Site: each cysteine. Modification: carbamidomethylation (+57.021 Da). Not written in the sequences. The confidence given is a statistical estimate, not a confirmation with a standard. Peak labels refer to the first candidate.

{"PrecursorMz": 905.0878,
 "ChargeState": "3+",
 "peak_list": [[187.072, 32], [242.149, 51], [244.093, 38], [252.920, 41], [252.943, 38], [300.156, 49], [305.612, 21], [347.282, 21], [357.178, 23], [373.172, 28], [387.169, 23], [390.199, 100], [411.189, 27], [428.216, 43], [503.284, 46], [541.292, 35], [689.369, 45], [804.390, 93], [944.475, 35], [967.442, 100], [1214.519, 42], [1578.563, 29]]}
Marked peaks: 390.199: y3, 503.284: y4, 689.369: y5, 804.390: y6, 967.442: y7, 187.072: b2, 300.156: b3, 428.216: b4, 541.292: b5, 944.475: b8, 373.172: y3-NH3, 411.189: b4-NH3, 242.149: int LQ, 244.093: int QD, 357.178: int IQD
Suggested sequence: DALQLQQFIQDAEDMYDWLNEK
Probability: 0.90
PTMs: none; Molecular formula: C120H177N29O41S; Monoisotopic mass: 2712.2377 Da; Matched intensity: 78%; Bond coverage: 10 of 21; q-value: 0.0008; Protein: Spectrin beta chain (NEMVEDRAFT_v1g165235, A7S1C0); Residues: 1253-1274; Observed mass: 2712.242 Da; Order not shown by the fragments: D1-A2, Q6-F8, I9-M15, N20-K22

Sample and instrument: Source species: Nematostella vectensis. Digestion was done with trypsin. Instrument used: Q Exactive. The software merged each recognised isotope cluster into one peak at charge 1.